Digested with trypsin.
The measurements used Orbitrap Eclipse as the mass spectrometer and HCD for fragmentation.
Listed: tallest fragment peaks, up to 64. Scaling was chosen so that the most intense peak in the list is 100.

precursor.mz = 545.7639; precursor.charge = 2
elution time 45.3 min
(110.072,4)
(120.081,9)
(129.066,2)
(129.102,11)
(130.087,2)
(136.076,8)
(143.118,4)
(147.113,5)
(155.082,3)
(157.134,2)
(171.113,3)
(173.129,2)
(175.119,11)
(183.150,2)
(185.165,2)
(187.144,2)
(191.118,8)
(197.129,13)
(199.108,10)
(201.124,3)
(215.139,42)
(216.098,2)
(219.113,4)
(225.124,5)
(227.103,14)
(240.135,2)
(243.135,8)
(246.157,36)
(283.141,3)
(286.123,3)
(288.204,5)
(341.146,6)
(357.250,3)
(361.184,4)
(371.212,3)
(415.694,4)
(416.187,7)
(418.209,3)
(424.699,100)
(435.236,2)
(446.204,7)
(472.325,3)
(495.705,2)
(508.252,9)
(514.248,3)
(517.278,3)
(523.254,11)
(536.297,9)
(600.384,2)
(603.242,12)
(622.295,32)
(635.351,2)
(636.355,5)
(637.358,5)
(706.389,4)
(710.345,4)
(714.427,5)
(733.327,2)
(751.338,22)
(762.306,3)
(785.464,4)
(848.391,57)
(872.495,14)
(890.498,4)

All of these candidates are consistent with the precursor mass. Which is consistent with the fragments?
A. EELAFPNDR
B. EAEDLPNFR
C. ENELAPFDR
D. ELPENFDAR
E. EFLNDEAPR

It is D, ELPENFDAR.

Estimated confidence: almost certain
Peak identities: 120.081 = Imm-F; 175.119 = y1; 199.108 = internal PE-CO; 215.139 = a2; 225.124 = b2-H2O; 227.103 = internal PE; 243.135 = b2; 246.157 = y2; 341.146 = internal PEN; 361.184 = y3; 415.694 = y7-H2O^2+; 416.187 = y7-NH3^2+; 424.699 = y7^2+; 508.252 = y4; 603.242 = internal PENFD; 622.295 = y5; 733.327 = y6-H2O; 751.338 = y6; 848.391 = y7